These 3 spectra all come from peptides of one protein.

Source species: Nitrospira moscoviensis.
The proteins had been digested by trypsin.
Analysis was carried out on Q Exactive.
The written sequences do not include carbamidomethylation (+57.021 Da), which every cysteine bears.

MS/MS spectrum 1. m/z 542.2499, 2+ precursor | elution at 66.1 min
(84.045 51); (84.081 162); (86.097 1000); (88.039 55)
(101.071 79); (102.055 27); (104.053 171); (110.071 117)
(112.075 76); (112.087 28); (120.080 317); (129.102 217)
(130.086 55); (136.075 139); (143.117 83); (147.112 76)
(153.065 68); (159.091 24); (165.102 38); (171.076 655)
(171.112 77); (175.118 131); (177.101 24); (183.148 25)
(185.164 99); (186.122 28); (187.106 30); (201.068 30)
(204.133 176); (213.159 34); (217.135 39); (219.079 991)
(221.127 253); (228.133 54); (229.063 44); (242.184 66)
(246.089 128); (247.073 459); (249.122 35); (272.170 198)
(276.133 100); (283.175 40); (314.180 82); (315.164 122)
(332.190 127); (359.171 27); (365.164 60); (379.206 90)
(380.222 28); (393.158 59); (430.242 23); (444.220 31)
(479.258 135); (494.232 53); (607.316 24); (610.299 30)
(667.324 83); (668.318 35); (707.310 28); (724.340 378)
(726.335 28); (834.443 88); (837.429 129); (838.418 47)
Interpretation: DMLGGMFQGK, 99%
Fragment annotation:
  84.045 imm. Q-NH3
  84.081 imm. K-NH3
  86.097 imm. L/I
  88.039 a1
  101.071 imm. Q
  104.053 imm. M
  120.080 imm. F
  129.102 y1-H2O
  130.086 y1-NH3
  143.117 internal LG-CO
  147.112 y1
  171.112 internal LG
  186.122 y2-H2O
  187.106 y2-NH3
  204.133 y2
  219.079 a2
  228.133 internal LGG
  229.063 b2-H2O
  246.089 internal GGM
  247.073 b2
  276.133 internal FQ
  314.180 y3-H2O
  315.164 y3-NH3
  332.190 y3
  359.171 internal MLGG
  393.158 internal GGMF
  479.258 y4
  610.299 y5
  667.324 y6
  707.310 y7-NH3
  724.340 y7
  837.429 y8

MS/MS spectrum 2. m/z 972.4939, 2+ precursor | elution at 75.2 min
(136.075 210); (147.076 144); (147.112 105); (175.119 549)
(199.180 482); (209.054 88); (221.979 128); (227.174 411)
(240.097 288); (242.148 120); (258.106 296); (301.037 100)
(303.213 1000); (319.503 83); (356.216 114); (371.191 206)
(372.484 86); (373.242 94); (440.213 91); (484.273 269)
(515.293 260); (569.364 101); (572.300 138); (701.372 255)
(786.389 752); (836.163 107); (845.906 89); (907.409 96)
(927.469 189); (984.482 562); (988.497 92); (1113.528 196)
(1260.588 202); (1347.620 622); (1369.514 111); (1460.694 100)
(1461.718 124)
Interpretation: LLEQISFEGPEWPDKR, 99%
Fragment annotation:
  175.119 y1
  199.180 a2
  227.174 b2
  240.097 internal EQ-H2O
  242.148 internal QI
  258.106 internal EQ
  303.213 y2
  356.216 b3
  371.191 internal LEQ
  484.273 b4
  515.293 y4
  701.372 y5
  786.389 y13-NH3++
  927.469 y7
  984.482 y8
  1113.528 y9
  1260.588 y10
  1347.620 y11
  1460.694 y12

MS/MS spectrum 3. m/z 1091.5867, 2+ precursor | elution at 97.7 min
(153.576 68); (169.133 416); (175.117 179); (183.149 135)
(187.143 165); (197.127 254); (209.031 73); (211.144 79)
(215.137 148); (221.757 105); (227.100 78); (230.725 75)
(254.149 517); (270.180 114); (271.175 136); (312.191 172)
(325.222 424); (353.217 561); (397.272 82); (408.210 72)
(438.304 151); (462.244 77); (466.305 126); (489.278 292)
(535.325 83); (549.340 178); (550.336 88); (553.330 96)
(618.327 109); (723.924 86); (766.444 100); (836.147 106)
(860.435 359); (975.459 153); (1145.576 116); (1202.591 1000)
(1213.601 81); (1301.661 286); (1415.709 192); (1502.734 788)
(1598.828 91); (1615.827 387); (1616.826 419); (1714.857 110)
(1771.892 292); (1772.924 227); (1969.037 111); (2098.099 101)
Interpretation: TLPVGVISNVGGLDELESNLR, 99%
Fragment annotation:
  175.117 y1
  183.149 internal LP-CO
  187.143 a2
  197.127 b2-H2O
  211.144 internal LP
  215.137 b2
  254.149 internal PVG
  270.180 internal GVI
  271.175 y2-NH3
  312.191 b3
  353.217 internal PVGV
  489.278 y4
  549.340 b6-H2O
  553.330 internal PVGVIS
  618.327 y5
  860.435 y7
  975.459 y8
  1145.576 y10
  1202.591 y11
  1301.661 y12
  1415.709 y13
  1502.734 y14
  1598.828 y15-NH3
  1615.827 y15
  1616.826 y15 isotope
  1714.857 y16
  1771.892 y17

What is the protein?
ATP-dependent protease ATPase subunit HslU (hslU, A0A0K2G716).

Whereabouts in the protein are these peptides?
TLPVGVISNVGGLDELESNLR (202-222), DMLGGMFQGK (223-232), LLEQISFEGPEWPDKR (424-439).

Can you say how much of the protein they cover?
Covered residues: 47/465 (10%).